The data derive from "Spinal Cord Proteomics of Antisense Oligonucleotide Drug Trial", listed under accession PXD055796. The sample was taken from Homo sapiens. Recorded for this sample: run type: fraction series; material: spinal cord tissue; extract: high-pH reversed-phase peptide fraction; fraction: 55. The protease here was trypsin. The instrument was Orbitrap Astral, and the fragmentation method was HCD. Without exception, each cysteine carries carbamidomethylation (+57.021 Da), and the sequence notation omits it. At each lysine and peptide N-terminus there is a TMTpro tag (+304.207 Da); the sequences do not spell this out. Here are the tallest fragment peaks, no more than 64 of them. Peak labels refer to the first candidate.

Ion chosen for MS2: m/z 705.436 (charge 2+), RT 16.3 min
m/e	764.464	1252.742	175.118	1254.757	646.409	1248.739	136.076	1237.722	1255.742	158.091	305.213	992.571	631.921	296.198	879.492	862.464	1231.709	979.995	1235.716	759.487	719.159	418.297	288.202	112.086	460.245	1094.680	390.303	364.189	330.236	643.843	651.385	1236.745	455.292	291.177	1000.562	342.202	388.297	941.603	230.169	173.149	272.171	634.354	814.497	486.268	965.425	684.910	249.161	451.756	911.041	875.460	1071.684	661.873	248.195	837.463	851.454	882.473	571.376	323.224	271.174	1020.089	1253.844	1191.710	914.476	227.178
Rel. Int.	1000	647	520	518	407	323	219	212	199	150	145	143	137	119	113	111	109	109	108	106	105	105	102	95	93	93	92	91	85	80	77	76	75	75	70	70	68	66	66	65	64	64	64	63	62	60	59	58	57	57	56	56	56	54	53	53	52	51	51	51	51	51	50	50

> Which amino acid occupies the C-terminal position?
Residue: arginine (R).

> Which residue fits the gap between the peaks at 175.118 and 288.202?
It works out to 113.084, which fits leucine or isoleucine (L/I) (residue mass 113.084).

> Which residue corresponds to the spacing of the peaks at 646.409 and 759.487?
The difference is 113.078, which corresponds to leucine or isoleucine (L/I), residue mass 113.084.

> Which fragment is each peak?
[(112.086, "immonium R-NH3"), (136.076, "immonium Y"), (158.091, "y1-NH3"), (175.118, "y1"), (271.174, "y2-NH3"), (288.202, "y2"), (305.213, "cleaved tag"), (342.202, "internal LDI"), (390.303, "a1"), (418.297, "b1"), (634.354, "y5-NH3"), (646.409, "b3"), (651.385, "y5"), (759.487, "b4"), (764.464, "y6"), (862.464, "y7-NH3"), (879.492, "y7"), (941.603, "b6-H2O"), (992.571, "y8")]

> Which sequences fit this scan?
LLDILSYLR
Reliability: confident

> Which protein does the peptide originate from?
Mitochondrial ribonuclease P catalytic subunit (PRORP, O15091), residues 301 to 309.

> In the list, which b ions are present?
b1, b3 and b4.

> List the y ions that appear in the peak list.
y1, y2, y5, y6, y7 and y8.